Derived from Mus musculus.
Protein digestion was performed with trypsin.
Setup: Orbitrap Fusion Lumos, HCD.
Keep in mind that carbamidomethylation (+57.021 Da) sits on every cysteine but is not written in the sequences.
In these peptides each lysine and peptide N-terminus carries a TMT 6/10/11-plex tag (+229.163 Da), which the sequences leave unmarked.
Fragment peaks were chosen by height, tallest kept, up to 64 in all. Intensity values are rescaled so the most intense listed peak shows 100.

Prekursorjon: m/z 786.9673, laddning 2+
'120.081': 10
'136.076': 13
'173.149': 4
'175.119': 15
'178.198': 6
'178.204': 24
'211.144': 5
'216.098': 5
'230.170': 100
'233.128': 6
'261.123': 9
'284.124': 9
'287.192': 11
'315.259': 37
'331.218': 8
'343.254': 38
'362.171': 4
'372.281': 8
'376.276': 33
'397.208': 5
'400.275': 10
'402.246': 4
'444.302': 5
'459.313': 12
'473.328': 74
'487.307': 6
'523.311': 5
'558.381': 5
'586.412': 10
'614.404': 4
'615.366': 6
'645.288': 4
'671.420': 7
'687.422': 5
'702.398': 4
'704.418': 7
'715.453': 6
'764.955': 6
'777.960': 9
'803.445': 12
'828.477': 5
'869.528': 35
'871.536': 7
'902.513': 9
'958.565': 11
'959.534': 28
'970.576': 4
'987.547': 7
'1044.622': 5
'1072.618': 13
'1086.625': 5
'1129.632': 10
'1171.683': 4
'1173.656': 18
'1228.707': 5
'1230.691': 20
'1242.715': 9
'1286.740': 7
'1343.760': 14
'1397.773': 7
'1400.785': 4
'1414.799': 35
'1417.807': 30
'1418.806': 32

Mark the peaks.
175.119 = y(1), 959.534 = y(9), 1072.618 = y(10), 1129.632 = y(11), 1242.715 = y(12), 331.218 = b(1), 444.302 = b(2), 614.404 = b(4), 715.453 = b(5), 473.328 = a(3), 777.960 = precursor-H2O++, 230.170 = whole tag

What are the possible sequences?
1. TIGLTTNGINLAR: 0.90
Probable co-eluting peptide: IPYTPGEIPK/2 at m/z 786.97, with 376.276 = y(1), 586.412 = y(3), 704.418 = b(4), 869.528 = y(6), 970.576 = y(7), 1230.691 = y(9)